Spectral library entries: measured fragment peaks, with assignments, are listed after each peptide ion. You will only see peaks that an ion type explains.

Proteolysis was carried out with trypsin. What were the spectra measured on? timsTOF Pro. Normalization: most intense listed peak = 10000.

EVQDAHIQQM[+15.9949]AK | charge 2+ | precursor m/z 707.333
1. 201.121  1022 a2
2. 454.196  1067 b4-H2O
3. 472.200  1556 b4
4. 475.195  1200 internal QQM[+15.9949]A
5. 515.243  2430 a5
6. 525.248  2162 b9^2
7. 543.236  1289 b5
8. 593.285  2547 y10^2
9. 621.287  1185 y5
10. 625.781  1303 b11-NH3^2
11. 675.337  10000 precursor-CH4SO^2
12. 680.286  2297 b6
13. 698.331  4028 precursor-H2O^2
14. 698.821  1867 precursor-NH3^2
15. 734.378  1956 y6
16. 776.363  2370 b7-NH3
17. 871.429  6369 y7
18. 942.484  1303 y8
19. 993.506  2726 y9-CH4SO
20. 1049.498  2208 b9
21. 1057.500  1333 y9
ID confidence: firm